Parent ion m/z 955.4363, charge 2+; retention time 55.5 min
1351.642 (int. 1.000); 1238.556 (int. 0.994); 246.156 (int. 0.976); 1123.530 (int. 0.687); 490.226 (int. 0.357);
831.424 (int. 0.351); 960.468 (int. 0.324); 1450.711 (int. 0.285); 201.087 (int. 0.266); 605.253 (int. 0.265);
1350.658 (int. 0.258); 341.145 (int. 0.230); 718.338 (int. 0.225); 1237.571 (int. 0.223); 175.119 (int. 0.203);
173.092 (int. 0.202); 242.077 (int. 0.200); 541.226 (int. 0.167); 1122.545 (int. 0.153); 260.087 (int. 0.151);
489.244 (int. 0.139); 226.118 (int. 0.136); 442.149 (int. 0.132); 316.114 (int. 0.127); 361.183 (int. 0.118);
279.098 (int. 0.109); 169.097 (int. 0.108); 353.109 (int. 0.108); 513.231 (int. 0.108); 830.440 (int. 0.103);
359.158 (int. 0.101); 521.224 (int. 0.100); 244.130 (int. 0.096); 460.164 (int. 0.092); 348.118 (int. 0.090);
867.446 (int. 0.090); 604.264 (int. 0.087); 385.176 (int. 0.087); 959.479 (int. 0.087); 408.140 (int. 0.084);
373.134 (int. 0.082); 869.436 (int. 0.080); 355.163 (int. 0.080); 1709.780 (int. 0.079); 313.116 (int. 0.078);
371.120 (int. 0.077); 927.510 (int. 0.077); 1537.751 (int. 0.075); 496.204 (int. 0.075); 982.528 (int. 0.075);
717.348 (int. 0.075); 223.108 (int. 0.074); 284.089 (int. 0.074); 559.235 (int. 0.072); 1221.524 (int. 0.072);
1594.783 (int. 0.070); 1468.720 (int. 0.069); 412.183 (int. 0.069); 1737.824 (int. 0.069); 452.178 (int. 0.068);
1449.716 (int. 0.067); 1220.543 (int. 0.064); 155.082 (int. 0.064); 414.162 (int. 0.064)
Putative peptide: AEDGSVIDYELIDQ[Deamidated]DAR, fairly high, 95%
PTMs: deamidation on Q14
Chemical formula: C80H124N20O34
Precursor error: -0.4 ppm
Explained intensity: 72%
Bonds covered: 15 of 16
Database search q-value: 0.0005
Order not fixed by the main ion series: A1-E2
Labelled peaks: y1 +R 175.119, y2 +A 246.156, y3 +D 361.183, y4 +Q[Deamidated] 490.226, y5 +D 605.253, y6 +I 718.338, y7 +L 831.424, y8 +E 960.468, y9 +Y 1123.530, y10 +D 1238.556, y11 +I 1351.642, y12 +V 1450.711, y13 +S 1537.751, y15 +DG 1709.780, b2 +AE 201.087, b3 +D 316.114, b4 +G 373.134, b5 +S 460.164, b6 +V 559.235, y10-18 1220.543, y10-17 1221.524, y12-17^2 717.348, b6-18 541.226, a2 173.092, internal GSV-18 226.118, internal DGS-18 242.077, internal GSV 244.130, internal DGS 260.087, internal DY 279.098, internal DGSV 359.158, internal DYE 408.140, internal IDYE 521.224

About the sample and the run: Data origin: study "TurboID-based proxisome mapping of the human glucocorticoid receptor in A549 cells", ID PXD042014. The sample was obtained from Homo sapiens. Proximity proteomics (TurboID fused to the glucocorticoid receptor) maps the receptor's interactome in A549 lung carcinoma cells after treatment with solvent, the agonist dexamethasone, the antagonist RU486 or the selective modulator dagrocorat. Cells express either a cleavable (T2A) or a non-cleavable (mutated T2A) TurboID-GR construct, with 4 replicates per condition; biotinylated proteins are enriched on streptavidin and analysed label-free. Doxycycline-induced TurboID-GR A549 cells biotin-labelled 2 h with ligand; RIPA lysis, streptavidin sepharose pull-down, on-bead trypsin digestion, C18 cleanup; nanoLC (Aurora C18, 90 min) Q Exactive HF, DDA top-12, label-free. The sample: strain: A549; material: cells; extract: streptavidin pull-down of biotinylated proteins. The proteins underwent trypsin digestion. Instrument = Q Exactive HF; fragmentation = HCD.